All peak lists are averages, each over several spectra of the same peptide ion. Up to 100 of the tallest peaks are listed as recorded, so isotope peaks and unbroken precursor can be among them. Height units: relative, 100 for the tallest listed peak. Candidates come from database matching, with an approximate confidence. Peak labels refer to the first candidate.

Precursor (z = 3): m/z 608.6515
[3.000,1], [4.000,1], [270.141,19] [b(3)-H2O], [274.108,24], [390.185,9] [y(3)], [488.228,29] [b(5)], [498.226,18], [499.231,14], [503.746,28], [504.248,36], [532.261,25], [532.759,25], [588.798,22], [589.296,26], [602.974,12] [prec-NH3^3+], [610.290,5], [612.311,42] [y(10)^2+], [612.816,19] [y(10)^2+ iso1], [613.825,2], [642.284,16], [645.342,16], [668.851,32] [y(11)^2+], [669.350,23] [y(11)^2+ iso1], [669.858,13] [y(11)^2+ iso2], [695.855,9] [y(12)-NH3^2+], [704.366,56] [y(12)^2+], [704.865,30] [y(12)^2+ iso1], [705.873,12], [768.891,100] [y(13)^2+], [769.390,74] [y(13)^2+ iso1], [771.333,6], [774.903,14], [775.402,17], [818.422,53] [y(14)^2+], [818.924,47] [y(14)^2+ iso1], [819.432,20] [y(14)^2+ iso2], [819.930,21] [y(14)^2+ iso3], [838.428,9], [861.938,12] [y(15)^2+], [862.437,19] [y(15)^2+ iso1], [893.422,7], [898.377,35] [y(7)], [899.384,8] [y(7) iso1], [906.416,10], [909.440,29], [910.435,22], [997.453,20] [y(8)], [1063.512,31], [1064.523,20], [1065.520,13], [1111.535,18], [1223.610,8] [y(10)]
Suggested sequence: TSVEAILLVQEHNHPH
How sure: very high, 99%
PTMs: none
Formula: C80H126N24O25
Matched intensity: 60%
Cleavages seen: 9 of 15

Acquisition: Species: Zea mays. Fragmentation mode: CID.